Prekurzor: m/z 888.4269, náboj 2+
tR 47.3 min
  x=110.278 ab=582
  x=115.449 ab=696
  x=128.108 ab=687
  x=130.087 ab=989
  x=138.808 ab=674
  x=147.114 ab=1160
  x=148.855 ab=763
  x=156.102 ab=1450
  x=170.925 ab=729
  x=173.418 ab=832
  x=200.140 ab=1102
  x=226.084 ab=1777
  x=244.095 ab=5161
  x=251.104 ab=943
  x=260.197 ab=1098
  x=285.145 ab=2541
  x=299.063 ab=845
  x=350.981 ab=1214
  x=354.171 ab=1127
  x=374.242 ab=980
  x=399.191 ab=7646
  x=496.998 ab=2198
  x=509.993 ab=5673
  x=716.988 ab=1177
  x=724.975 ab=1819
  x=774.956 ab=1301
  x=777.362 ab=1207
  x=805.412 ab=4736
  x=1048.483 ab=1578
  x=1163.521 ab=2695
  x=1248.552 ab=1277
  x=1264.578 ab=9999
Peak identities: 147.114 is y1 +K | 260.197 is y2 +L | 374.242 is y3 +N | 805.412 is y7 | 1048.483 is y9 +NE | 1163.521 is y10 +D | 1264.578 is y11 +T | 156.102 is b1 +(+42.01)-L | 285.145 is b2 +E | 399.191 is b3 +N | 130.087 is y1-NH3 | 128.108 is a1 | 226.084 is int. EN-H2O | 244.095 is int. EN
Assignment: (+42.01)-LENLTDNESENTNLK
Confidence in the match: 99%
Other possibilities: none
Modifications: acetylation on the N-terminus; Calculated monoisotopic mass: 1774.8221 Da; Matched intensity: 64%; Bond coverage: 10 of 14; From protein: Protein BCAP (ODF2L, Q9ULJ1); Residues: 134-148; Neutral mass: 1774.839 Da; Order taken from the database: N7-E8, S9-T12

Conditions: Sample source (organism): Homo sapiens. Precursor fragmentation: HCD.